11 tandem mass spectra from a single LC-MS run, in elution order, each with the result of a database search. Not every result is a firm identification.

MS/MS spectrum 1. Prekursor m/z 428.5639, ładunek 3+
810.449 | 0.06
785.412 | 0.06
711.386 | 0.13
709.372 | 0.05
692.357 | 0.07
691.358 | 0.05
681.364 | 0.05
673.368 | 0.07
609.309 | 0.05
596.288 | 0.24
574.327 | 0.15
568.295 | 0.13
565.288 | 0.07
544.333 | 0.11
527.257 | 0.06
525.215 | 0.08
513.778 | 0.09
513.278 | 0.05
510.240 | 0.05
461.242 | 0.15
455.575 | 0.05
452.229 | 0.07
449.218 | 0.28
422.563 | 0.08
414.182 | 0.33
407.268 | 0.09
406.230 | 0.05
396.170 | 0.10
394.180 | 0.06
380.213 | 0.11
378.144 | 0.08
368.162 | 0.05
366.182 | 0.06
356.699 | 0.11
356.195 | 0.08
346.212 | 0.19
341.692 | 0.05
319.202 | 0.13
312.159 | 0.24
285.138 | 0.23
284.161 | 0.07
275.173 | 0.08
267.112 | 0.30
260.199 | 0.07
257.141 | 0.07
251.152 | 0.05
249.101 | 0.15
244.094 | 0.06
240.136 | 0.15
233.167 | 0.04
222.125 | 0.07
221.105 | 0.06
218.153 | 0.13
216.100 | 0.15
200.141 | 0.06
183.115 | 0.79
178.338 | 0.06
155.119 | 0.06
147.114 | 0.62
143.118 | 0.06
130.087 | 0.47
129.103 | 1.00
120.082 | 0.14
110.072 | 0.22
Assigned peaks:
- y1, 147.114
- y2, 218.153
- y3, 275.173
- y4, 346.212
- y5, 461.242
- y6, 574.327
- y7, 711.386
- y7^2, 356.195
- y8, 810.449
- y10^2, 513.278
- b6, 709.372
- y1-18, 129.103
- y1-17, 130.087
- y2-18, 200.141
- b2-18, 240.136
- b6-18, 691.358
- prec-17^3, 422.563
- internal DAG, 244.094
- internal HLD, 366.182
- internal SQVH, 452.229
- imm. H, 110.072
- y7^2 isotope, 356.699
- y10^2 isotope, 513.778
- b6-18 isotope, 692.357
Top hit: EKSQVHLDAGAK selected as M+1, probability 0.90
Theoretical neutral mass: 1281.6677 Da | Matched intensity: 46% | Neutral mass: 1282.670 Da (M+1 peak) | Order not shown by the fragments: E1-K2, S3-Q4

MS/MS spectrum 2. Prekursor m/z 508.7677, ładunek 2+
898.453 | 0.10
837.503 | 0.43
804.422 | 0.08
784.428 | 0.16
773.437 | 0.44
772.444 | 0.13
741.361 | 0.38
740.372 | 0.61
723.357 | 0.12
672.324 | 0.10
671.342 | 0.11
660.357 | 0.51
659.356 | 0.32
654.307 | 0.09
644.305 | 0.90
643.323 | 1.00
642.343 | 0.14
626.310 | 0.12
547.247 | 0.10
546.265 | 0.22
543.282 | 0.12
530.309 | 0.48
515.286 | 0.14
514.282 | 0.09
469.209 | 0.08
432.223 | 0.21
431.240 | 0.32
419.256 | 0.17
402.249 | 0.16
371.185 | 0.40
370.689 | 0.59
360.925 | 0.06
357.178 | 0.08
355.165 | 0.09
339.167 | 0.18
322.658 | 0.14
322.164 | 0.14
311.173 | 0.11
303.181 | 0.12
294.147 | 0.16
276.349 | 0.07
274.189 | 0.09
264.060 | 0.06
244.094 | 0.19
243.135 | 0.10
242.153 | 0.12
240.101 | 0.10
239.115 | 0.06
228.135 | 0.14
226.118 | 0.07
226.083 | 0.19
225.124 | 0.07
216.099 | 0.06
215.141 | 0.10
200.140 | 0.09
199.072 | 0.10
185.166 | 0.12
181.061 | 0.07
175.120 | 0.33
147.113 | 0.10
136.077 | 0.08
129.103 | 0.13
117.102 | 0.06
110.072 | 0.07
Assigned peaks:
- y1, 175.120
- y2, 274.189
- y3, 402.249
- y4, 530.309
- y5, 659.356
- y6, 772.444
- b2, 244.094
- b3, 357.178
- b2-18, 226.083
- b3-18, 339.167
- a2, 216.099
- y5 isotope, 660.357
Top hit: ENLEQQVR selected as M+1, probability 0.99
Theoretical neutral mass: 1014.5094 Da | Matched intensity: 22% | Neutral mass: 1015.521 Da (M+1 peak) | Order not shown by the fragments: E1-N2

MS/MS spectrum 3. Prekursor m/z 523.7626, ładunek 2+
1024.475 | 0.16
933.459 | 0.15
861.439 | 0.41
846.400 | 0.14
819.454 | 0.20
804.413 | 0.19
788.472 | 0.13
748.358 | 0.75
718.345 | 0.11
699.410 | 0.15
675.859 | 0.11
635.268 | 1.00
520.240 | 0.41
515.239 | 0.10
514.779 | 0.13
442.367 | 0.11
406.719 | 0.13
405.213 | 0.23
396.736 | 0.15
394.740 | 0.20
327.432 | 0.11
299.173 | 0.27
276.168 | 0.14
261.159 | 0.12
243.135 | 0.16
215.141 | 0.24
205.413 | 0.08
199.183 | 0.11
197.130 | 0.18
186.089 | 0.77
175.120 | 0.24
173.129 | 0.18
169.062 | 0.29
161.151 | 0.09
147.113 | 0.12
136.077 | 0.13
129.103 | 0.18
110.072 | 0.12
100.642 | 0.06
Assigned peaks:
- y1, 175.120
- y2, 276.168
- y3, 405.213
- y4, 520.240
- y5, 635.268
- y6, 748.358
- y7, 861.439
- b2, 186.089
- b3, 299.173
- b2-17, 169.062
Top hit: GQIIN[Deamidated]DETR, probability 0.99
Theoretical neutral mass: 1045.5040 Da | Matched intensity: 53% | Neutral mass: 1045.511 Da | Order not shown by the fragments: G1-Q2

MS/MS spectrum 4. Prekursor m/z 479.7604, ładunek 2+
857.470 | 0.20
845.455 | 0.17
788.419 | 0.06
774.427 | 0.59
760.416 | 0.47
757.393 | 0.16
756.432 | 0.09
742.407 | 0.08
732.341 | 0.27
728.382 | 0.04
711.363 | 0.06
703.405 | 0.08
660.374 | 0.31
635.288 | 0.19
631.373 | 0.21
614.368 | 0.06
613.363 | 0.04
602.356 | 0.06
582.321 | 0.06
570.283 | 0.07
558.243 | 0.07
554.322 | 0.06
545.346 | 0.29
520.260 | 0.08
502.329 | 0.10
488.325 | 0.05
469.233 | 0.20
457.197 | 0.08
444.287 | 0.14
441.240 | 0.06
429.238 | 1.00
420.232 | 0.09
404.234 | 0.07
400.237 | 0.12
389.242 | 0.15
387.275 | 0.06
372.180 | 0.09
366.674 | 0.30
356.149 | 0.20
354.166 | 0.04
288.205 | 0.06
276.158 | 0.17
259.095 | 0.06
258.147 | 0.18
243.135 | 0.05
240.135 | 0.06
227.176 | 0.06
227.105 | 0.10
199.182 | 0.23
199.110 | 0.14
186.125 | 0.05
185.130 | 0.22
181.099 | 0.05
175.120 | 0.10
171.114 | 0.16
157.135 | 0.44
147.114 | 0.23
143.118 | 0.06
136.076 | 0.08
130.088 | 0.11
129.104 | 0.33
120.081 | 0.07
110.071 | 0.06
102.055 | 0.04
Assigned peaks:
- y1, 147.114
- y2, 276.158
- y3, 389.242
- y4, 502.329
- y5, 631.373
- y6, 760.416
- y7, 857.470
- y7^2, 429.238
- b2, 199.110
- b4, 457.197
- b5, 570.283
- y1-18, 129.104
- y1-17, 130.088
- y2-18, 258.147
- y5-18, 613.363
- y6-18, 742.407
- y7-18^2, 420.232
- b2-18, 181.099
- a2, 171.114
- internal Q[Deamidated]EI-18, 354.166
- internal PQ[Deamidated]E, 356.149
- internal Q[Deamidated]EI, 372.180
- internal PQ[Deamidated]EI, 469.233
- internal PQ[Deamidated]EII, 582.321
- internal PQ[Deamidated]EIIE, 711.363
- imm. E, 102.055
Top hit: TPQ[Deamidated]EIIEK, probability 0.99
Theoretical neutral mass: 957.5019 Da | Matched intensity: 47% | Neutral mass: 957.506 Da | Order not shown by the fragments: none

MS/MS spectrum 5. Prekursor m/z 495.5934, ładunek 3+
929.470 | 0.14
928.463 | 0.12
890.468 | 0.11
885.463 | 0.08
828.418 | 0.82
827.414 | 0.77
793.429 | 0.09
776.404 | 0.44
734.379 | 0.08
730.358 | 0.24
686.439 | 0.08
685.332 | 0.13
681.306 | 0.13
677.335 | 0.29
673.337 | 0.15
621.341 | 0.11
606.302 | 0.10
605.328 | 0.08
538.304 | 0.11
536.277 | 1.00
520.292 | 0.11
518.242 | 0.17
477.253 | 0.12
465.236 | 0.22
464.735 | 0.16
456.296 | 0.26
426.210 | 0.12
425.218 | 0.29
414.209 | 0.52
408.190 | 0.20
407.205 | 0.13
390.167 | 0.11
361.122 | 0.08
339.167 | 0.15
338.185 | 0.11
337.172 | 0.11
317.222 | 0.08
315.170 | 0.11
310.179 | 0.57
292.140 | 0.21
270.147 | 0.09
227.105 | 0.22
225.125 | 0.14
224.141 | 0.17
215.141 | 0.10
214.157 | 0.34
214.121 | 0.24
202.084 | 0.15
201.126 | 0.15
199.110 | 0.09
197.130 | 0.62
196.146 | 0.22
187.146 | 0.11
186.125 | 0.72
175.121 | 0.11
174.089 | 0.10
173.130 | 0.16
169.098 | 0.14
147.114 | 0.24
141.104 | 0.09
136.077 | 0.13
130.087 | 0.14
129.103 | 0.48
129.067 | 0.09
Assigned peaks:
- y1, 147.114
- y2, 310.179
- y4, 536.277
- y5, 673.337
- y5^2, 337.172
- y6, 730.358
- y7, 827.414
- y7^2, 414.209
- y8, 928.463
- y8^2, 464.735
- y1-18, 129.103
- y1-17, 130.087
- b2-18, 224.141
- b2-17, 225.125
- b3-18, 338.185
- b3-17, 339.167
- b4-18, 425.218
- b5-18, 538.304
- b8-18, 793.429
- a2, 214.157
- internal LNS, 315.170
- internal PEY, 390.167
- internal PGHPE, 518.242
- internal PGHPEY, 681.306
- imm. Y, 136.077
- y8^2 isotope, 465.236
- y7 isotope, 828.418
- y8 isotope, 929.470
Top hit: QLNSLTPGHPEYK selected as M+1, probability 0.99
Theoretical neutral mass: 1482.7467 Da | Matched intensity: 55% | Neutral mass: 1483.758 Da (M+1 peak) | Order not shown by the fragments: Q1-L5, P10-E11

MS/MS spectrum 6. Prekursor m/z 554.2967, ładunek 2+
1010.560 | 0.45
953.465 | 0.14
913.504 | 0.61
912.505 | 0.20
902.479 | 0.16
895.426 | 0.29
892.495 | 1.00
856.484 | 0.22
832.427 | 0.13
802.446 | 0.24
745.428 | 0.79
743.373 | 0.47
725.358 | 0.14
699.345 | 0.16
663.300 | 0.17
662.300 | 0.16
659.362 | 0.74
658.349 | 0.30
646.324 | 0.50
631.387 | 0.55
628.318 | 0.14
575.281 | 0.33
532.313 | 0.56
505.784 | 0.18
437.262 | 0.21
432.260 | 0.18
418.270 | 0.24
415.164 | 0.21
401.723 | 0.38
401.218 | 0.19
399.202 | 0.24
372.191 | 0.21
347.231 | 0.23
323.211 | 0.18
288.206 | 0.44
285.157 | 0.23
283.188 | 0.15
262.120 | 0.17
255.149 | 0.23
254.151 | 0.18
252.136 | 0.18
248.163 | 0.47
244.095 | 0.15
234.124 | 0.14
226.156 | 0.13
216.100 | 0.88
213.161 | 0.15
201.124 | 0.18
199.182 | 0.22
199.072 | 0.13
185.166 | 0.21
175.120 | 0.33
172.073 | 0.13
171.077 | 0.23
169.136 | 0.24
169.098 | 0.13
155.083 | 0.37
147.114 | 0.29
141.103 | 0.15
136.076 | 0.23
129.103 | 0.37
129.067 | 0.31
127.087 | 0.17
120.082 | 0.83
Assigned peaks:
- y1, 147.114
- y2, 248.163
- y3, 347.231
- y4, 418.270
- y5, 532.313
- y6, 631.387
- y7, 745.428
- y8, 892.495
- b2, 216.100
- y1-18, 129.103
- b2-17, 199.072
- internal VNA, 285.157
- internal NVNA, 399.202
- imm. F, 120.082
Top hit: TNFNVNAVTK, probability 0.99
Theoretical neutral mass: 1106.5720 Da | Matched intensity: 36% | Neutral mass: 1106.579 Da | Peptide ends: one end was not made by the enzyme | Order not shown by the fragments: T1-N2

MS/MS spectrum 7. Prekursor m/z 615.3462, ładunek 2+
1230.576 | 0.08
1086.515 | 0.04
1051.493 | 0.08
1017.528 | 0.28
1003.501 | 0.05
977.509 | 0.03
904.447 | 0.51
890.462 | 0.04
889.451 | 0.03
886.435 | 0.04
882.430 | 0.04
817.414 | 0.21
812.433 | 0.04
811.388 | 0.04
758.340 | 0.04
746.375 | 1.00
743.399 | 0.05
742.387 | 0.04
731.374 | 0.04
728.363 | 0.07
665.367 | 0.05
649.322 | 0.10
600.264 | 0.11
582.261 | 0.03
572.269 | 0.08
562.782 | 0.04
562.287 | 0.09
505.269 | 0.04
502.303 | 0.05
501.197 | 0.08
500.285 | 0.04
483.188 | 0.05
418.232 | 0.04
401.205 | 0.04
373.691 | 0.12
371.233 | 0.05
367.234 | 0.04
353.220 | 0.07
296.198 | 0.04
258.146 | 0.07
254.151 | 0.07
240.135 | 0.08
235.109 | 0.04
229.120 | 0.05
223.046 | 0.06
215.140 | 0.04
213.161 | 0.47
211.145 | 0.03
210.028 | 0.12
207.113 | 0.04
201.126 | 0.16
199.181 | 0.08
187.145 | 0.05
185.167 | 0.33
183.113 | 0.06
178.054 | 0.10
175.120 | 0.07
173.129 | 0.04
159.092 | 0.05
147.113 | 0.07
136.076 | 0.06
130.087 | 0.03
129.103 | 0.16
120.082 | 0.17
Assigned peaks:
- y1, 147.113
- y3, 418.232
- y4, 505.269
- y5, 562.287
- y6, 649.322
- y7, 746.375
- y7^2, 373.691
- y8, 817.414
- y9, 904.447
- y10, 1017.528
- b2, 213.161
- y1-18, 129.103
- y1-17, 130.087
- y3-17, 401.205
- y7-18, 728.363
- y9-18, 886.435
- a2, 185.167
- internal IS-28, 173.129
- internal IS-18, 183.113
- internal IS, 201.126
- internal PSGSD[Carbamidomethyl], 501.197
- internal PSGSD[Carbamidomethyl]V, 600.264
Top hit: VLISAPSGSD[Carbamidomethyl]VK, probability 0.75 / none of these, probability 0.25
Neutral mass: 1228.678 Da

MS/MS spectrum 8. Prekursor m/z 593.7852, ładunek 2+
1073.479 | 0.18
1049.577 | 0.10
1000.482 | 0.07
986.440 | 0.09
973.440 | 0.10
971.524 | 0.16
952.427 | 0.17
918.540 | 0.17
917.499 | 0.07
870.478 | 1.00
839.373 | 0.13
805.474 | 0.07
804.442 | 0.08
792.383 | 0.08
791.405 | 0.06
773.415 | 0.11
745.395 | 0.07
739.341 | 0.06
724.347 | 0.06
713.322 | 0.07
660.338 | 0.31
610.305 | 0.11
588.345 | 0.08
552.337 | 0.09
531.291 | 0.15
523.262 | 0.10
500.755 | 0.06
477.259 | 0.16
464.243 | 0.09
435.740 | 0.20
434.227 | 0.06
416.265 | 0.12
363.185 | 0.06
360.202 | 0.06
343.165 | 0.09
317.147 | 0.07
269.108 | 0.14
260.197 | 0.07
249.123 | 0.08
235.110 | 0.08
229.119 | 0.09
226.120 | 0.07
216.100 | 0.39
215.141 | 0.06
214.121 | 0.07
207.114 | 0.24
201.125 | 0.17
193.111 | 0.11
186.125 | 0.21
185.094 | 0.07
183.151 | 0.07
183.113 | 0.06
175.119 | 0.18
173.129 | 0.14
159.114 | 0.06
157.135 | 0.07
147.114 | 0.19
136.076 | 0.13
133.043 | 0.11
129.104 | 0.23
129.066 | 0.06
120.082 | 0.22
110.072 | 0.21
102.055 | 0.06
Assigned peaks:
- y1, 175.119
- y3, 360.202
- y4, 523.262
- y5, 610.305
- y6, 724.347
- y7, 839.373
- y8, 986.440
- y9, 1073.479
- b2, 201.125
- b2-18, 183.113
- a2, 173.129
- imm. F, 120.082
- imm. Y, 136.076
Top hit: ISFN[Deamidated]NSYANR, probability 0.90 / ISFNN[Deamidated]SYANR, probability 0.05
Theoretical neutral mass: 1185.5415 Da | Matched intensity: 20% | Neutral mass: 1185.556 Da | Order not shown by the fragments: A8-N9

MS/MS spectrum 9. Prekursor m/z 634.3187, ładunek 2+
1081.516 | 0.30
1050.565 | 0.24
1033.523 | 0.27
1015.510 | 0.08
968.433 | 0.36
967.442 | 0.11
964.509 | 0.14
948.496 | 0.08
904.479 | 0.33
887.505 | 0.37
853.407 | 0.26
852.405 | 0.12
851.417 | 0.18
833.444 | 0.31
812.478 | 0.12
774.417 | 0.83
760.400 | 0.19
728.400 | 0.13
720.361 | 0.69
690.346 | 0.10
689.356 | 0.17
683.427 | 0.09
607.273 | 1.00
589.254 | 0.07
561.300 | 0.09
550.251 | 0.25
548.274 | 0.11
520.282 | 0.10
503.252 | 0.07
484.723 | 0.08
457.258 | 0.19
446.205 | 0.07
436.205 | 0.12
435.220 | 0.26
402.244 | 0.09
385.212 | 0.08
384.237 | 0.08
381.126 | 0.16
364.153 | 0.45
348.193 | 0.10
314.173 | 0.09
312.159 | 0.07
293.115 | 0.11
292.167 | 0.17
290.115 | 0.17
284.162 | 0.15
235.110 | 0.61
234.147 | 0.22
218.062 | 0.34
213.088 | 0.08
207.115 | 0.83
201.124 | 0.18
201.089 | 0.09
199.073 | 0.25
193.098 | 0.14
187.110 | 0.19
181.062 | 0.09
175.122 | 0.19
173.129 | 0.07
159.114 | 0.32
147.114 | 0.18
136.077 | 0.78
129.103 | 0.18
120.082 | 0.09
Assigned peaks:
- y1, 147.114
- y2, 234.147
- y3, 348.193
- y4, 435.220
- y5, 550.251
- y6, 607.273
- y7, 720.361
- y8, 833.444
- y9, 904.479
- y10, 1033.523
- b2, 235.110
- b3, 364.153
- b5, 548.274
- y1-18, 129.103
- y6-18, 589.254
- y10-18, 1015.510
- a2, 207.115
- a5, 520.282
- internal EA, 201.089
- internal YE, 293.115
- internal EAL, 314.173
- imm. Y, 136.077
Top hit: AYEALLGN[Deamidated]SNSK, probability 0.90 / AYEALLGNSN[Deamidated]SK, probability 0.05
Theoretical neutral mass: 1266.6092 Da | Matched intensity: 49% | Neutral mass: 1266.623 Da | Order not shown by the fragments: A1-Y2

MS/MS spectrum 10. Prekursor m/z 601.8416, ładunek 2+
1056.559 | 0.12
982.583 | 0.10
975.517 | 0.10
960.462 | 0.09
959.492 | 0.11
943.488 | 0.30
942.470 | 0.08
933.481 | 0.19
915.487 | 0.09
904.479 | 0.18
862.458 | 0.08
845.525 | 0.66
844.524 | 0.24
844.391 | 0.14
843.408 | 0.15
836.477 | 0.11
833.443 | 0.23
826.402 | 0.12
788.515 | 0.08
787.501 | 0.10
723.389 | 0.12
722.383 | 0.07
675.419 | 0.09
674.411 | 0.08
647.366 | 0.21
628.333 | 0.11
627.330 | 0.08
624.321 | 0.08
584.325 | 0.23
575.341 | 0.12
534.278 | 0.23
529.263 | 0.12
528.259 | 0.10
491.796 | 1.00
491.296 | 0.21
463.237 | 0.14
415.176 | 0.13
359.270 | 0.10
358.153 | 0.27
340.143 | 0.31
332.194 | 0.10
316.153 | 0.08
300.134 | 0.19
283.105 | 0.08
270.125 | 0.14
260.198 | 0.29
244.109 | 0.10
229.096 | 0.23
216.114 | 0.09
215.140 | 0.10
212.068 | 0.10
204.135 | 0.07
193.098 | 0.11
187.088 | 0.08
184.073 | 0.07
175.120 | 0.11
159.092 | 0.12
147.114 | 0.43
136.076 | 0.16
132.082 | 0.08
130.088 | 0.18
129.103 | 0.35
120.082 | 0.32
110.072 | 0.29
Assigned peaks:
- y1, 147.114
- y2, 260.198
- y3, 359.270
- y5, 575.341
- y6, 674.411
- y7, 787.501
- y8, 844.524
- y9^2, 491.296
- b3, 358.153
- b4, 415.176
- b5, 528.259
- b6, 627.330
- b8, 843.408
- b9, 942.470
- y1-18, 129.103
- y1-17, 130.088
- b3-18, 340.143
- a2, 193.098
- internal VSE, 316.153
- imm. H, 110.072
- imm. Y, 136.076
- y9^2 isotope, 491.796
- b5 isotope, 529.263
- b6 isotope, 628.333
- y6 isotope, 675.419
- y8 isotope, 845.525
Top hit: GYHGLVSEVLK selected as M+1, probability 0.99
Theoretical neutral mass: 1200.6503 Da | Matched intensity: 53% | Neutral mass: 1201.669 Da (M+1 peak) | Order not shown by the fragments: G1-Y2, S7-E8

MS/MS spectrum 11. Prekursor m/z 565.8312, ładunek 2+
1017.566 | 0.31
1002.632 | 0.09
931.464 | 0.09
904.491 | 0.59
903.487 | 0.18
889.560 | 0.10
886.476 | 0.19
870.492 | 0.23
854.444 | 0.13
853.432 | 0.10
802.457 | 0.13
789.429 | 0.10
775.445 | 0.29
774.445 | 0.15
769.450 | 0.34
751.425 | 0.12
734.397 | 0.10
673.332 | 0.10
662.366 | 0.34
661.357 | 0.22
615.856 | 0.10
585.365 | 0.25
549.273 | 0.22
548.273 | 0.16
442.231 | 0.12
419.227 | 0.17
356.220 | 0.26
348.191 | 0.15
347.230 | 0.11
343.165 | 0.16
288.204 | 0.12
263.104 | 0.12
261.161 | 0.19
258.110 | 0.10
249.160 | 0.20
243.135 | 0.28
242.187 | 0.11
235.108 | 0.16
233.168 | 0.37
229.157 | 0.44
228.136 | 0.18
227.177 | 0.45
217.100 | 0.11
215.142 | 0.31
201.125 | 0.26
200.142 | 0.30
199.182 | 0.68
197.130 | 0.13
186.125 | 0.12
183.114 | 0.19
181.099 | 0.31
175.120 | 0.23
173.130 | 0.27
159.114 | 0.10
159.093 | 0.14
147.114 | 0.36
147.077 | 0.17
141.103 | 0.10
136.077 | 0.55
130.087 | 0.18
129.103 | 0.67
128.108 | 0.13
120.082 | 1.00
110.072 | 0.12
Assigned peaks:
- y1, 147.114
- y3, 348.191
- y4, 419.227
- y5, 548.273
- y6, 661.357
- y7, 774.445
- y8, 903.487
- b2, 227.177
- b3, 356.220
- y1-18, 129.103
- y1-17, 130.087
- a2, 199.182
- y5 isotope, 549.273
- y6 isotope, 662.366
- y7 isotope, 775.445
- y8 isotope, 904.491
Top hit: ILEIIEANSK selected as M+1, probability 0.99
Theoretical neutral mass: 1128.6390 Da | Matched intensity: 34% | Neutral mass: 1129.648 Da (M+1 peak) | Order not shown by the fragments: N8-S9

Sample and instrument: Enzyme: trypsin. Acquisition details: instrument Orbitrap Fusion Lumos, fragmentation HCD.